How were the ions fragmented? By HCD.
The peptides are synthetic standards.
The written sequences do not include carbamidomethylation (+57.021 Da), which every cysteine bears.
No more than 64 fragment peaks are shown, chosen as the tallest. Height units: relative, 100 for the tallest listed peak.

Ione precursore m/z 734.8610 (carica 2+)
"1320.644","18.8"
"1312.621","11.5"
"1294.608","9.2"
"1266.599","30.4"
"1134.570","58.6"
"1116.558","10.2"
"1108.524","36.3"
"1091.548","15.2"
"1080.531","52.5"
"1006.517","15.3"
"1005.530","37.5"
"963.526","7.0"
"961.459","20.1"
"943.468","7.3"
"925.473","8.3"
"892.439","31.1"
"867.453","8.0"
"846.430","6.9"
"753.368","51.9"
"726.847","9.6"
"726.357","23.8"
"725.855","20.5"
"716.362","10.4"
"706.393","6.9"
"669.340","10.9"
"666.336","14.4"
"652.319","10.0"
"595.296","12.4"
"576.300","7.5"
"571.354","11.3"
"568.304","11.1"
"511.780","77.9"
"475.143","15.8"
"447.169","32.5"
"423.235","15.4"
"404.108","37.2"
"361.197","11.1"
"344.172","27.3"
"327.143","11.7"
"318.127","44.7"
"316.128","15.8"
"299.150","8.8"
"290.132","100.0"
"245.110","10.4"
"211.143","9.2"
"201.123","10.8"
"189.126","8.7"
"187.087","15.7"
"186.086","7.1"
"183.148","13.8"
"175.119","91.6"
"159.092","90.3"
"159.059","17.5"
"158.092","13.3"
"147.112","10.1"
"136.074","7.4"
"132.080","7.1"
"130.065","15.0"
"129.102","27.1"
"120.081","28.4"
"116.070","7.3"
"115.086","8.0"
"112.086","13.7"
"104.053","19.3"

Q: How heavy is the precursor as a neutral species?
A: Result 1467.707 Da; calc: (m/z − 1.00728) × 2.

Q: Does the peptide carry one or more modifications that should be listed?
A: No, nothing to report.

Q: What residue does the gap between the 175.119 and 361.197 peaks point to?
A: Spacing 186.078 -> tryptophan (W), residue mass 186.079.

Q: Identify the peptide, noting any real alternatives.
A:
  MWELRSASFWR (99%)

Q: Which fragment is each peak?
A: y1+ 175.119, y2+ 361.197, y4+ 595.296, y5+ 666.336, y6+ 753.368, y8++ 511.780, y9++ 576.300, y10++ 669.340, b2+ 318.127, b3+ 447.169, b8+ 961.459, b9+ 1108.524, b10+ 1294.608, y1-NH3+ 158.092, y2-NH3+ 344.172, y7-NH3+ 892.439, y8-NH3+ 1005.530, y9-NH3+ 1134.570, y10-NH3+ 1320.644, a2+ 290.132, a9+ 1080.531, parent-H2O++ 725.855, internal WE 316.128, immonium M 104.053, immonium R-NH3 112.086, immonium F 120.081, immonium W 159.092, parent-H2O++ M+1 726.357